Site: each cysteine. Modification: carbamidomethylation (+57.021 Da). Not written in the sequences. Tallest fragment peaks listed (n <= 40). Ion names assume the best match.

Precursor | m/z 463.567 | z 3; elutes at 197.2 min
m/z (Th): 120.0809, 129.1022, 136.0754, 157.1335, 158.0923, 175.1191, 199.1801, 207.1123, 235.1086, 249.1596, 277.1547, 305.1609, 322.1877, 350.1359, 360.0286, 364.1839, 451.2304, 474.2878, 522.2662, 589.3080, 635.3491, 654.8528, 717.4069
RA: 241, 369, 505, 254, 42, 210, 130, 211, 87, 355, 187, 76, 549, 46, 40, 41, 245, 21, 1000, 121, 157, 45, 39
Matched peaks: y4 (522.2662); y2 (322.1877); Imm-Y (136.0754); a2 (249.1596); y3 (451.2304); Imm-F (120.0809); internal SF-CO (207.1123); y1 (175.1191); b2 (277.1547); y5 (635.3491); internal SF (235.1086); y2-NH3 (305.1609); internal SFD (350.1359); y1-NH3 (158.0923); b3 (364.1839)
Sequences that fit:
* YLSFDQIAEFR (confidence 99%)
Modifications: none; Calculated mass: 1387.6772 Da; Share of listed intensity explained: 79%; Backbone bonds with an ion: 7 of 10; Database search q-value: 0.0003; From protein: Aconitate hydratase B (acnB, Q88KF1); Position in protein: 846-856; Stretches of unproven order: Y1-L2, F4-Q6

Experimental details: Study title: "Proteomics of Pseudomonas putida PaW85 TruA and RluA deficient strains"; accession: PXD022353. Sample from Pseudomonas putida KT2440. The sample: strain: PaW85 (KT2440 isogenic); material: whole cells; genotype: truA deletion; medium: M9 glucose + casamino acids; time: mid-log phase. The enzyme used for digestion was trypsin. Spectra from LTQ Orbitrap XL.